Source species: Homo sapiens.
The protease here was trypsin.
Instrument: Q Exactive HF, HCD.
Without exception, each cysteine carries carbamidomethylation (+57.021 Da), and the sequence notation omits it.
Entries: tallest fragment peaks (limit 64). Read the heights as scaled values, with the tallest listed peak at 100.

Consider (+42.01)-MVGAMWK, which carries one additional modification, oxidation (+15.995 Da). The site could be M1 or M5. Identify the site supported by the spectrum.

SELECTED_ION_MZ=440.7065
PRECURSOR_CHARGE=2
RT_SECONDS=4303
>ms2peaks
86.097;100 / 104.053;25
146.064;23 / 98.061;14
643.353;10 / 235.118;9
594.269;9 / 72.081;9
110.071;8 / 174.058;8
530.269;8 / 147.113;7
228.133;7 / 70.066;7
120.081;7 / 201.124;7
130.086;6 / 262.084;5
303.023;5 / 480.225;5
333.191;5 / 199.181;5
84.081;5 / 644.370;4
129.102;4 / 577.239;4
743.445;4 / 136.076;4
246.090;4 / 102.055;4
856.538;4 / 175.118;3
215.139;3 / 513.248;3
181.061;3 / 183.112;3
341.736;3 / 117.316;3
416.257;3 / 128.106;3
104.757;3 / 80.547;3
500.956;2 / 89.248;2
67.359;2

The fragment evidence, b1 at 174.058 and y3 at 480.225, agrees with M5 but not with M1. Result: site M5, (+42.01)-MVGAM(+15.99)WK.

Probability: 0.95
Fragment annotation:
* 104.053 = immonium M
* 146.064 = a1
* 643.353 = y6-CH4SO
* 72.081 = immonium V
* 174.058 = b1
* 147.113 = y1
* 228.133 = int VGA
* 130.086 = y1-NH3
* 480.225 = y3
* 333.191 = y2
* 84.081 = immonium K-NH3
* 129.102 = y1-H2O